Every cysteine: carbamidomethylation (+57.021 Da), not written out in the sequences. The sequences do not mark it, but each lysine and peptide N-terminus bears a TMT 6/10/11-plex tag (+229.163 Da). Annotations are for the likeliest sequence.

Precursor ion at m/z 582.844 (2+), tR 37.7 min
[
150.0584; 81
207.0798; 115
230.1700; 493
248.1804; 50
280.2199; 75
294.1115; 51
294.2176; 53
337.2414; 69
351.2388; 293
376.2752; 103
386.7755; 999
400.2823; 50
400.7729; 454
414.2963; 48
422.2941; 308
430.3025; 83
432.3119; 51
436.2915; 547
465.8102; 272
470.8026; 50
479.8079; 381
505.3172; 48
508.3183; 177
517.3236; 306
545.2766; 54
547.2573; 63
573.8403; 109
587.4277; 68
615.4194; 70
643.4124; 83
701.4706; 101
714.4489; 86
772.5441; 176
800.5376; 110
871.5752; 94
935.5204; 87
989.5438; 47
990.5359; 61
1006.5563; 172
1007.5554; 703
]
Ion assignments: y1 at 150.0584, y2 at 207.0798, tag ion at 230.1700, y3 at 294.1115, b4^2 at 400.7729, b5^2 at 436.2915, b6-H2O^2 at 470.8026, b6^2 at 479.8079, b7^2 at 508.3183, precursor-H2O^2 at 573.8403, b1 at 587.4277, b3 at 701.4706, a4 at 772.5441, b4 at 800.5376, b5 at 871.5752
Leading candidate: KGGVASGM, 0.99
Mods: only the fixed ones
Elemental formula: C44[13C]8H91N11[15N]2O14S
Intensity explained: 41%
Backbone bonds with an ion: 6 of 7
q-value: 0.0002
Peptide ends: one end was not made by the enzyme
Stretches of unproven order: none

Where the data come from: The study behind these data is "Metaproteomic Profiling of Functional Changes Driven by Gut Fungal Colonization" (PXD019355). The biological material was derived from Mus musculus. The peptides result from digestion with trypsin. Measured on Orbitrap Fusion Lumos (HCD).